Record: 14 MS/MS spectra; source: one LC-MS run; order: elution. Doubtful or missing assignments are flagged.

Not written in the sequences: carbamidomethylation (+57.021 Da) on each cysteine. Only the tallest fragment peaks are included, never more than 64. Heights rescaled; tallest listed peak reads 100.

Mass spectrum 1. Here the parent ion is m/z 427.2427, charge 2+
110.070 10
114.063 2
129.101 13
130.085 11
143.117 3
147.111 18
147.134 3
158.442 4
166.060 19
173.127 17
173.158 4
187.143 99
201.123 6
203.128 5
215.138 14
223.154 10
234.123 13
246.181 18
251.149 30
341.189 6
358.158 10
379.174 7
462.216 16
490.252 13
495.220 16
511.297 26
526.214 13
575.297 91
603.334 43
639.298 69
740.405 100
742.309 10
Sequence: IHLDEVK, probability 0.85
Modified residues: none; Chemical formula: C38H64N10O12; Intensity explained: 41%; Measured neutral mass: 852.471 Da
Annotation: 740.405 = y6, 603.334 = y5, 251.149 = b2, 147.111 = y1, 246.181 = y2, 495.220 = int. HLDE, 129.101 = y1-18, 490.252 = y4, 130.085 = y1-17, 223.154 = a2, 358.158 = int. LDE, 110.070 = immonium H

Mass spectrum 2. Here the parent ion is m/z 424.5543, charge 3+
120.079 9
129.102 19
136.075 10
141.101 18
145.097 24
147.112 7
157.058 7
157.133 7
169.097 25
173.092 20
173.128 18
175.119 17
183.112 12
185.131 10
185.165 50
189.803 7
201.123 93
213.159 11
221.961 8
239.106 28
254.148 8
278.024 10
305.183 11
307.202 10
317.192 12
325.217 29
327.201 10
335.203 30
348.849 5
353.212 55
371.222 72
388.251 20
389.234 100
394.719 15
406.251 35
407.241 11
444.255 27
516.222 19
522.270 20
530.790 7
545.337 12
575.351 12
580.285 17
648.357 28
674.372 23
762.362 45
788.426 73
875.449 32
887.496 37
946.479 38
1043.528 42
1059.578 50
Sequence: DLPALGGEEKDK, probability 0.80
Measured neutral mass: 1270.641 Da
Annotation: 201.123 = a2, 762.362 = y7, 1043.528 = y10, 946.479 = y9, 875.449 = y8, 522.270 = y10^2, 129.102 = y1-18, 147.112 = y1
Likely interfering peptide: LVTAVNEIEKR, 3+, precursor 424.58. Ions: 175.119 = y1, 213.159 = b2, 545.337 = y4, 788.426 = y6, 887.496 = y7, 1059.578 = y9

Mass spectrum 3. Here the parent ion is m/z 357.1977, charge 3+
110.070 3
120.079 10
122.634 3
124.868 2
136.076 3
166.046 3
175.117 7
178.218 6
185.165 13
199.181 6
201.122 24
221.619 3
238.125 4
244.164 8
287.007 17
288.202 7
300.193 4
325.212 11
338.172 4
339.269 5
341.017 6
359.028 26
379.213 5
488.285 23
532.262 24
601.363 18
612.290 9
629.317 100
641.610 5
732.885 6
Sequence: LVDIPGHYR, probability 0.75
Measured neutral mass: 1068.571 Da
Annotation: 629.317 = y5, 532.262 = y4, 185.165 = a2, 612.290 = y5-17, 175.117 = y1, 300.193 = a3, 238.125 = y3^2, 136.076 = immonium Y, 110.070 = immonium H

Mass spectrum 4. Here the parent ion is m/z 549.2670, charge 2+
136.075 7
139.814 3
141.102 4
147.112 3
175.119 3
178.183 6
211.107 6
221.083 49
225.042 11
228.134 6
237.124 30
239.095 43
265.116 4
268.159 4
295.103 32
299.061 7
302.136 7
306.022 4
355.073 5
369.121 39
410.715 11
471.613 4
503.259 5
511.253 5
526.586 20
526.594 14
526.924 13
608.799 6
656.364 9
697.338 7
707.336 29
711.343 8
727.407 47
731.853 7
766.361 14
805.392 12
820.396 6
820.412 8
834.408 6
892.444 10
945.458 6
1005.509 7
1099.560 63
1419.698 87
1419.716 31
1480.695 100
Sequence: unassigned
Measured neutral mass: 1096.519 Da

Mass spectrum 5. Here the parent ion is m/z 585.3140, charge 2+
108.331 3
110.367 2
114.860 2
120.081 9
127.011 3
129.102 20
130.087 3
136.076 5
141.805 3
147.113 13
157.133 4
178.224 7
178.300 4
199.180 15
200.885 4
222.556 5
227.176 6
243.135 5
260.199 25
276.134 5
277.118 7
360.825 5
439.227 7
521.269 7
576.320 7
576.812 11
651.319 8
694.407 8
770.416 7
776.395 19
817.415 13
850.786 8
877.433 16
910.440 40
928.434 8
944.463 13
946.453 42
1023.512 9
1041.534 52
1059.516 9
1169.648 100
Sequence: KPSYFTADLK, probability 0.70
Measured neutral mass: 1168.613 Da
Annotation: 1041.534 = y9, 910.440 = b8, 260.199 = y2, 129.102 = y1-18, 944.463 = y8, 147.113 = y1, 576.812 = p-17^2, 1023.512 = b9, 120.081 = immonium F, 576.320 = p-18^2, 521.269 = y9^2, 136.076 = immonium Y, 130.087 = y1-17

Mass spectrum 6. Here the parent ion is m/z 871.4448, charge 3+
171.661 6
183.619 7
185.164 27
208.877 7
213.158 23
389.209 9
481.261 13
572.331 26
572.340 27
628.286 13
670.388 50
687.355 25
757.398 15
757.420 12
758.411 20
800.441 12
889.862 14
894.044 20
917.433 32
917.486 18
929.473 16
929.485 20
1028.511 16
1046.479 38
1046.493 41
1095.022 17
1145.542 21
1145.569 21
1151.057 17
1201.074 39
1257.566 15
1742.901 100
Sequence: VLANCEIKPVTNQVECSPALNQK, probability 0.90
Modified residues: only the fixed ones; Chemical formula: C110H186N32O37S2; Intensity explained: 29%; Species: Drosophila melanogaster; Measured neutral mass: 2611.313 Da
Annotation: 670.388 = y6, 1046.493 = y9, 917.433 = y8, 185.164 = a2, 213.158 = b2, 1145.569 = y10, 757.420 = y7, 389.209 = y3

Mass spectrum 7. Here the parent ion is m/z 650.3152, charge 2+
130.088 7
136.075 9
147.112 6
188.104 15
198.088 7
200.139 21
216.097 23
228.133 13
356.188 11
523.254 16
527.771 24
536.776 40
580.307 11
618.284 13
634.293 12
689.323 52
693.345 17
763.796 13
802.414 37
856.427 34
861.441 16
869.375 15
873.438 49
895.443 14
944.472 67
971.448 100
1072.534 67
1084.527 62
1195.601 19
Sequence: NTLDYDANFVK, probability 0.95
Modified residues: none; Chemical formula: C58H86N14O20; Intensity explained: 35%; Measured neutral mass: 1298.616 Da
Annotation: 971.448 = y8, 1084.527 = y9, 856.427 = y7, 216.097 = b2, 693.345 = y6, 188.104 = a2, 136.075 = immonium Y, 130.088 = y1-17, 198.088 = b2-18, 147.112 = y1

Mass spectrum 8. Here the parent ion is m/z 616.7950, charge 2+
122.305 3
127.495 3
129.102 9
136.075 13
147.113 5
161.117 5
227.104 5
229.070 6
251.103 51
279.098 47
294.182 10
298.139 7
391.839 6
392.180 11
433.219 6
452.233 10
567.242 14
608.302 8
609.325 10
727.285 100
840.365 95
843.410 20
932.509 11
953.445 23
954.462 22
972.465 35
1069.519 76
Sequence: YPEAYVTDFK, probability 0.98
Modified residues: none; Chemical formula: C59H81N11O18; Intensity explained: 32%; Species: Drosophila melanogaster; Measured neutral mass: 1231.575 Da
Annotation: 1069.519 = y9, 972.465 = y8, 954.462 = y8-18, 136.075 = immonium Y, 392.180 = y3-17, 609.325 = y5, 294.182 = y2, 129.102 = y1-18, 298.139 = int. PEA, 147.113 = y1

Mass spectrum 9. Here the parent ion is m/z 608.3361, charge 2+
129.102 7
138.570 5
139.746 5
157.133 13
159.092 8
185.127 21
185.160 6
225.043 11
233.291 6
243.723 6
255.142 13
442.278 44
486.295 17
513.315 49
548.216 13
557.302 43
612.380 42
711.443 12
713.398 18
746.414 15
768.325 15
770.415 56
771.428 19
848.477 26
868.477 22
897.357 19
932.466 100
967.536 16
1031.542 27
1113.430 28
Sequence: LAVGELM(+15.99)PEIK, probability 0.85
Modified residues: oxidation on M7; Chemical formula: C54H94N12O17S; Intensity explained: 33%; Species: Drosophila melanogaster; Measured neutral mass: 1214.658 Da
Annotation: 932.466 = y8, 1031.542 = y9, 868.477 = y8-64, 185.127 = b2, 486.295 = y4, 746.414 = y6, 157.133 = a2, 129.102 = y1-18

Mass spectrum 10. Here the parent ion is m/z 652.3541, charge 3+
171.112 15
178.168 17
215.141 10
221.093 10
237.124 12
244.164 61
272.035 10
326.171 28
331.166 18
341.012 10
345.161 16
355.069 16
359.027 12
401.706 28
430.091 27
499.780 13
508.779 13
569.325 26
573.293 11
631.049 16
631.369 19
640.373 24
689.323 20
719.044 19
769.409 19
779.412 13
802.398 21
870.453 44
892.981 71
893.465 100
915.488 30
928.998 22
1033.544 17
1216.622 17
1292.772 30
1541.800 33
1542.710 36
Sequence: no confident match
Measured neutral mass: 1954.040 Da

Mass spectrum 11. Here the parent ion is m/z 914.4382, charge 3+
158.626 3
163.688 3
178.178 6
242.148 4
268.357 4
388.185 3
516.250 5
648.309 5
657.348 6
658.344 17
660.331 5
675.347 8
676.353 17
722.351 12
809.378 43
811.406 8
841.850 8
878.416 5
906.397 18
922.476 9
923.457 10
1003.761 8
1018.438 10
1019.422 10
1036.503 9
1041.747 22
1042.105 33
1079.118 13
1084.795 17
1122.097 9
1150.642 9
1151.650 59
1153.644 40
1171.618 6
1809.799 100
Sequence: none found
Measured neutral mass: 2740.293 Da

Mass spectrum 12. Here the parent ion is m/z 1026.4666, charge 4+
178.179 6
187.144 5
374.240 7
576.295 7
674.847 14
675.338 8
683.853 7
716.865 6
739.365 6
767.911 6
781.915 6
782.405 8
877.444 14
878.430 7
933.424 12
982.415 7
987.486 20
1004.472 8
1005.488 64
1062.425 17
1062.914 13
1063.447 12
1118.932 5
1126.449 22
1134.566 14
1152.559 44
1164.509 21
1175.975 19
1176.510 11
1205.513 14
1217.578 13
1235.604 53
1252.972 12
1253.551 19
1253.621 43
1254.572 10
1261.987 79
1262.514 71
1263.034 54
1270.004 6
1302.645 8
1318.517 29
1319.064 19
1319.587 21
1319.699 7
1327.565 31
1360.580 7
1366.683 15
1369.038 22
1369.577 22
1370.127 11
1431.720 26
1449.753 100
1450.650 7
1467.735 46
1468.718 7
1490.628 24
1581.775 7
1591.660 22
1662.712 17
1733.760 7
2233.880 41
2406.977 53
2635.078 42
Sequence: none found
Measured neutral mass: 4101.837 Da

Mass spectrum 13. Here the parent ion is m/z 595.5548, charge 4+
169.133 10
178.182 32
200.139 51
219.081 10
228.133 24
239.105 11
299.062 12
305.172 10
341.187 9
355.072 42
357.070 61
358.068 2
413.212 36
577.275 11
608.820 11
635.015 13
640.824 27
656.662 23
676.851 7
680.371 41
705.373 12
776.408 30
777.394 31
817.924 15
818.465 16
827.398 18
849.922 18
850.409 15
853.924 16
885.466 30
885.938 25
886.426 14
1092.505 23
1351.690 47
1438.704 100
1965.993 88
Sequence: no reliable match
Measured neutral mass: 2378.190 Da
Seems to contain ions of: NIANPVAM(+15.99)ISASIDM(+15.99)LNHLGHK, 4+, precursor 595.30. Ions: 228.133 = b2, 413.212 = b4, 680.371 = b7, 818.465 = y7, 1438.704 = y13, 1965.993 = y18

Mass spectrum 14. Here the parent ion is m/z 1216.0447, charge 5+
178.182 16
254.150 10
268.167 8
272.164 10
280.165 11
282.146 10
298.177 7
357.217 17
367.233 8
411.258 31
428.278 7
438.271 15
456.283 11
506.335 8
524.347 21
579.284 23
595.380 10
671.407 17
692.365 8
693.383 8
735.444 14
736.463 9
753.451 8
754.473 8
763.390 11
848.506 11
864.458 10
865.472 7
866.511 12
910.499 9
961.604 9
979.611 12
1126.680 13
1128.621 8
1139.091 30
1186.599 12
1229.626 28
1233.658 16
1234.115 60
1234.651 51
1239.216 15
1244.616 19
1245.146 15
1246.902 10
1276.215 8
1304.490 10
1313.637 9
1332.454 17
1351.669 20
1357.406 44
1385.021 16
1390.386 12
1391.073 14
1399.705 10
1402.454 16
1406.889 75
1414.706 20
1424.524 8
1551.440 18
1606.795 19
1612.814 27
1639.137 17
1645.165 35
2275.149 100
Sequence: unknown
Measured neutral mass: 6075.187 Da

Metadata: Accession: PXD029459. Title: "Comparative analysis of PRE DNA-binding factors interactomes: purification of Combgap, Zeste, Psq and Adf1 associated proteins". This one is from Drosophila melanogaster. Affinity purification coupled to mass spectrometry was used to identify proteins associated with four Polycomb Response Element DNA-binding factors (Combgap, Psq, Zeste and Adf1) in Drosophila. Nuclear extracts from S2 cells were immunoprecipitated with polyclonal antibodies against each factor or with non-immune rabbit IgG as a control, each in triplicate. Sample details: strain: S2 cells; material: nuclear extract; extract: immunoprecipitation eluate. Protein digestion was performed with trypsin. The instrument in this experiment was Orbitrap Fusion Lumos.